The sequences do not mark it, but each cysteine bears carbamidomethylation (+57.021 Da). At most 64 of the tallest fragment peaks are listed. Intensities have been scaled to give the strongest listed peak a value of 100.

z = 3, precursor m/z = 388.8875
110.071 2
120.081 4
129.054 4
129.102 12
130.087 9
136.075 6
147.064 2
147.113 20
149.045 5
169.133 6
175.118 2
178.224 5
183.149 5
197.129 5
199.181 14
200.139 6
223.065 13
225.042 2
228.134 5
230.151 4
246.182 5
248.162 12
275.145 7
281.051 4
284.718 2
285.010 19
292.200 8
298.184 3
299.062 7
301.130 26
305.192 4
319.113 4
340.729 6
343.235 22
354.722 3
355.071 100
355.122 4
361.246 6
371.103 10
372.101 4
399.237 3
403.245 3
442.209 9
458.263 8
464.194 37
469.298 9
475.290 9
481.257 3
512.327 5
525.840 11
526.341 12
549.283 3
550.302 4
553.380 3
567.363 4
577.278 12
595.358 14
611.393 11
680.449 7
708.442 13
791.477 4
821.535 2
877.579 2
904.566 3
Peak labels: b(3) (464.194); b(2) (301.130); y(3)-18 (343.235); y(1) (147.113); b(4) (577.278); y(1)-18 (129.102); y(2) (248.162); y(1)-17 (130.087); y(4) (475.290); y(4)-17 (458.263); imm. Y (136.075); y(3) (361.246); y(2)-18 (230.151); a(4) (549.283); imm. H (110.071)
Putative peptide: YHYLINLTK
Match probability: 99%
Elemental formula: C56H85N13O14; Precursor mass error: +5.8 ppm; Intensity explained: 33%; Bond coverage: 7 of 8; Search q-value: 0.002; Neutral mass: 1163.641 Da

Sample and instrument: For digestion, trypsin was used. The peptide ions were fragmented by HCD; the mass spectrometer was Orbitrap Fusion Lumos.